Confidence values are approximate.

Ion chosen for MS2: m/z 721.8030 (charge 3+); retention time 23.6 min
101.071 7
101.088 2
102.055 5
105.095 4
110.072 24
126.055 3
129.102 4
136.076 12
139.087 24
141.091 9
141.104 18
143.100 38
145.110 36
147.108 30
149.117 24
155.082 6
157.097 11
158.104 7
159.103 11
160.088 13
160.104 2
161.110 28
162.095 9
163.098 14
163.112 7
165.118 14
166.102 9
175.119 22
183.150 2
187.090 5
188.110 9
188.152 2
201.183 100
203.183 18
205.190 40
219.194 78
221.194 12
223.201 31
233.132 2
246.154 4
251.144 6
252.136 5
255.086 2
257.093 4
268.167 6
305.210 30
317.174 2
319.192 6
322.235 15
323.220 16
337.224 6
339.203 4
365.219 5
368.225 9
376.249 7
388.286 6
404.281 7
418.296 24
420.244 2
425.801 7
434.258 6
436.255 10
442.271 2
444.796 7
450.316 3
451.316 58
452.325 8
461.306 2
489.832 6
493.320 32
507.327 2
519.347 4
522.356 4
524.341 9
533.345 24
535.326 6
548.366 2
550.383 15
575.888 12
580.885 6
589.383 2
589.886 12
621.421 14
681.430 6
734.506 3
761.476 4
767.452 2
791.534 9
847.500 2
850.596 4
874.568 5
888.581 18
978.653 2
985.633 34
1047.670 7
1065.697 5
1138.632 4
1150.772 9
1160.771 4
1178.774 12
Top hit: (+304.21)-LK(+304.21)QSLPPGLAVK(+304.21) [99%]
Molecular formula: C79[13C]21H175N24[15N]3O24 | Precursor mass error: -2.2 ppm | Explained intensity: 31% | Bond coverage: 11 of 11 | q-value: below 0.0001 | Source protein: Large ribosomal subunit protein eL38 (A0A3Q1GG05) | Residues the ladder does not order: none
Fragment ions:
| m/z | ion |
|---|---|
| 101.071 | immonium Q |
| 252.136 | int. PPG |
| 268.167 | int. PGL |
| 305.210 | whole tag |
| 339.203 | int. PGLA |
| 365.219 | int. LPPG |
| 418.296 | b(1) |
| 425.801 | b(2)^2 |
| 436.255 | int. PPGLA |
| 444.796 | y(6)^2 |
| 451.316 | y(1) |
| 489.832 | b(3)^2 |
| 493.320 | y(7)^2 |
| 524.341 | b(4)-18^2 |
| 533.345 | b(4)^2 |
| 535.326 | int. PPGLAV |
| 550.383 | y(2) |
| 580.885 | b(5)-18^2 |
| 589.886 | b(5)^2 |
| 621.421 | y(3) |
| 734.506 | y(4) |
| 761.476 | int. K(+304.21)QSL |
| 791.534 | y(5) |
| 850.596 | b(2) |
| 888.581 | y(6) |
| 978.653 | b(3) |
| 985.633 | y(7) |
| 1047.670 | b(4)-18 |
| 1150.772 | a(5) |
| 1178.774 | b(5) |

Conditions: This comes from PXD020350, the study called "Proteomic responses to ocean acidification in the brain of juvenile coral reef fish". The sample analysed here came from Acanthochromis polyacanthus. Sample conditions: material: whole brain; time: juvenile, 5 weeks old; extract: protein, tryptic peptides, SCX fractionated; mixed channels: control and elevated CO2 (short-term, long-term, inter-generational) for sensitive and tolerant parental phenotypes. enzyme=trypsin. Acquired on Q Exactive HF.